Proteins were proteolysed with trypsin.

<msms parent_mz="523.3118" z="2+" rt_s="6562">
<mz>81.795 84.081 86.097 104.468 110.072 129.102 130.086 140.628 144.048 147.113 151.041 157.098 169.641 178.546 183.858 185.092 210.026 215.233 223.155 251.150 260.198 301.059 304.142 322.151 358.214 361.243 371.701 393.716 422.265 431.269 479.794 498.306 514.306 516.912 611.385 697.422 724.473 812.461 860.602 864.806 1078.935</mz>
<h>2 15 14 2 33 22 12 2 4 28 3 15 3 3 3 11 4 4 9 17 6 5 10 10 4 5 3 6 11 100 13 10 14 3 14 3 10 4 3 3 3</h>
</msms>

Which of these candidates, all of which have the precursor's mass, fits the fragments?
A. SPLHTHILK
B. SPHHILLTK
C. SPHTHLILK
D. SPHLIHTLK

Option: D; peptide: SPHLIHTLK.

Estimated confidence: 99%
Fragment ions: 431.269 [y7++], 110.072 [imm(H)], 147.113 [y1+], 129.102 [y1-H2O+], 251.150 [int. HL], 157.098 [a2+], 84.081 [imm(K-NH3)], 514.306 [precursor-H2O++], 611.385 [y5+], 86.097 [imm(L/I)], 479.794 [y8++], 130.086 [y1-NH3+], 185.092 [b2+], 422.265 [y7-H2O++], 724.473 [y6+], 322.151 [b3+], 304.142 [b3-H2O+], 498.306 [y4+], 223.155 [int. HL-CO], 393.716 [b7++], 260.198 [y2+], 361.243 [y3+]